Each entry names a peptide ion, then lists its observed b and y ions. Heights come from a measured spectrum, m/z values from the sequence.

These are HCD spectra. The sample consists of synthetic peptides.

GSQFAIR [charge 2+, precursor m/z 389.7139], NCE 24
145.061	153	b2
175.119	239	y1
253.658	12	y4(2+)
273.119	61	b3
288.203	140	y2
317.687	58	y5(2+)
359.240	463	y3
361.203	18	y6(2+)
420.188	17	b4
491.225	10	b5
506.309	999	y4
634.367	336	y5

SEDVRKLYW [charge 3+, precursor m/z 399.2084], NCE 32
205.097	999	y1
217.082	369	b2
332.109	98	b3
368.160	358	y2
414.732	84	b7(2+)
432.758	463	y6(2+)
490.272	300	y7(2+)
554.793	170	y8(2+)
715.373	78	b6
765.441	90	y5

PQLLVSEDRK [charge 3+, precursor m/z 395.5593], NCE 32
147.113	81	y1
152.111	97	y2(2+)
209.624	31	y3(2+)
226.119	531	b2
274.145	17	y4(2+)
303.214	170	y2
317.661	210	y5(2+)
339.203	999	b3
367.196	63	y6(2+)
418.241	281	y3
423.738	47	y7(2+)
452.287	539	b4
480.280	49	y8(2+)
544.309	31	y9(2+)
547.283	278	y4
551.355	59	b5
634.315	999	y5
733.384	231	y6
846.468	102	y7
959.552	8	y8

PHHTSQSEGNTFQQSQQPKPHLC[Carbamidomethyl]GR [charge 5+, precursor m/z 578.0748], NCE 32
175.119	336	y1
232.140	147	y2
235.119	258	b2
344.662	134	b6(2+)
370.187	194	y6(2+)
372.178	215	b3
392.171	302	y3
452.699	186	b8(2+)
473.226	207	b4
482.761	485	y8(2+)
505.255	226	y4
538.231	421	b10(2+)
560.258	206	b5
588.755	746	b11(2+)
610.819	255	y10(2+)
642.314	195	y5
654.336	999	y11(2+)
662.289	368	b12(2+)
688.316	407	b6
718.365	641	y12(2+)
726.319	653	b13(2+)
739.367	968	y6
782.394	824	y13(2+)
964.515	553	y8

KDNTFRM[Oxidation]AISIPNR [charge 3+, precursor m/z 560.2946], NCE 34
175.119	522	y1
193.611	98	y3(2+)
230.114	30	b4(2+)
244.129	142	b2
250.153	11	y4(2+)
289.162	42	y2
358.172	33	b3
381.698	88	b6(2+)
386.215	952	y3
455.216	36	b7(2+)
490.735	120	b8(2+)
499.299	175	y4
537.298	76	y9(2+)
547.277	97	b9(2+)
586.331	999	y5
590.793	114	b10(2+)
606.288	46	b5
610.832	124	y10(2+)
647.335	29	b11(2+)
661.356	154	y11(2+)
699.415	184	y6
718.377	442	y12(2+)
762.389	20	b6
770.452	133	y7
775.891	853	y13(2+)
917.487	29	y8
980.462	12	b8
1073.588	25	y9
1180.578	10	b10

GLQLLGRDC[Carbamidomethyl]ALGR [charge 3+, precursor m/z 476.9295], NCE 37
171.113	222	b2
175.119	272	y1
232.140	166	y2
299.171	175	b3
345.224	119	y3
412.255	27	b4
416.262	115	y4
424.214	29	y7(2+)
452.725	698	y8(2+)
509.267	999	y9(2+)
565.809	977	y10(2+)
576.292	282	y5
629.838	544	y11(2+)
691.319	187	y6